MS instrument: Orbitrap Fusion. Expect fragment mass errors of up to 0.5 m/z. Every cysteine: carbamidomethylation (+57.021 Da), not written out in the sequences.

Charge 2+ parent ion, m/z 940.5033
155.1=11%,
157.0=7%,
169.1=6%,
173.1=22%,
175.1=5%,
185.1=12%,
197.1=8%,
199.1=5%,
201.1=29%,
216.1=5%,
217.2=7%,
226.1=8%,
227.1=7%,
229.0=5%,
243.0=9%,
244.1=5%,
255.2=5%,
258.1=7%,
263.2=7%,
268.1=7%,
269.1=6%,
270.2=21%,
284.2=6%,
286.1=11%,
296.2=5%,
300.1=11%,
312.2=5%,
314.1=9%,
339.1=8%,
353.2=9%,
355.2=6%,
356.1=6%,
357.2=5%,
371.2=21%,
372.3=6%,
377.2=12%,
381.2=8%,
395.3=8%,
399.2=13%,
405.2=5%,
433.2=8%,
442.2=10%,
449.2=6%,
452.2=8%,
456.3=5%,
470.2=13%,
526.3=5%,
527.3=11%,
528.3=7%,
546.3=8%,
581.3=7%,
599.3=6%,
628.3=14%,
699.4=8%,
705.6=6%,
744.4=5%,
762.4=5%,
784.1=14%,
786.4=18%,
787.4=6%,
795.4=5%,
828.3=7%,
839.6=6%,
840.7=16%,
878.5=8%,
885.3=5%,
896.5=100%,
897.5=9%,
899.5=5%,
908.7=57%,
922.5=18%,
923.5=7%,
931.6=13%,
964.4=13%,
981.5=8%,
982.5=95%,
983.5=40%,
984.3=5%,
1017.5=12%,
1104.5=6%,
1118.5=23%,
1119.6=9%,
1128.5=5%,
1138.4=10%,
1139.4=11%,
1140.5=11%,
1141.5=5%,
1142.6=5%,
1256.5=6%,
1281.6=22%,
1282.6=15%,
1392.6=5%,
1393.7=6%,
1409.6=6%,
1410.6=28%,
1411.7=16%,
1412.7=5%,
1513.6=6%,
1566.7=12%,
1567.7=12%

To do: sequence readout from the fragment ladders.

The precursor at m/z 940.5033 with charge 2+ has a neutral mass of 1878.992 Da.

y ladder, read from the C-terminal end, beginning with water plus a proton (19.018):
y? 155.1: +136.1 = a gap, not read here
y? 270.2: +115.1 = D
y? 399.2: +129.0 = E
y? 527.3: +128.1 = a gap, perhaps K/Q, or A + G
y? 628.3: +101.0 = T
y? 699.4: +71.1 = A
y? 786.4: +87.0 = S
y? 885.3: +98.9 = V
y? 982.5: +97.2 = P
y? 1118.5: +136.0 = a gap, not read here
y? 1281.6: +163.1 = Y
y? 1410.6: +129.0 = E
y? 1566.7: +156.1 = a gap, perhaps R, or G + V
MH+ - last y ion: 313.3 = a gap, not read here

b series, N-terminal residue first, counted from a proton (1.007):
b2 201.1: +200.1 = a gap, perhaps A + E, or L/I + S, or T + V
b3 314.1: +113.0 = L/I
b4 371.2: +57.1 = G
b6 599.3: +228.1 = a gap, perhaps D + L/I, or E + V, or M + P, or N + N
b7 762.4: +163.1 = Y

The complement of y 1410.6 lies 99.2 from b 371.2: V

Result: (200.1 Da)LGVEY(136.0 Da)PVSAT(128.1 Da)ED(136.1 Da), incomplete where a mass is shown. Any L could be I.

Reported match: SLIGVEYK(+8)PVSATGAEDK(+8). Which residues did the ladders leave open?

200.1: SL, 200.116 by calculation
136.0: K(+8), 136.109 by calculation
128.1: GA, 128.059 by calculation
136.1: K(+8), 136.109 by calculation
Whole peptide: calculated 1878.991 Da, measured 1878.992.

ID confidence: 99%
Fragment assignments: 155.1 -> y1 +K(+8); 270.2 -> y2 +D; 399.2 -> y3 +E; 527.3 -> y5 +GA; 628.3 -> y6 +T; 699.4 -> y7 +A; 786.4 -> y8 +S; 885.3 -> y9 +V; 982.5 -> y10 +P; 1118.5 -> y11 +K(+8); 1281.6 -> y12 +Y; 1410.6 -> y13 +E; 1566.7 -> y15 +GV; 784.1 -> y15++; 840.7 -> y16++ +I; 201.1 -> b2 +SL; 314.1 -> b3 +I; 371.2 -> b4 +G; 599.3 -> b6 +VE; 762.4 -> b7 +Y; 381.2 -> y3-H2O; 964.4 -> y10-H2O; 296.2 -> b3-H2O; 353.2 -> b4-H2O; 581.3 -> b6-H2O; 744.4 -> b7-H2O; 173.1 -> a2; 286.1 -> a3; 442.2 -> a5; 470.2 -> y4 or b5; 931.6 -> prec-H2O++; 372.3 -> b4 isotope; 787.4 -> y8 isotope; 983.5 -> y10 isotope; 1119.6 -> y11 isotope; 1282.6 -> y12 isotope; 1411.7 -> y13 isotope; 1567.7 -> y15 isotope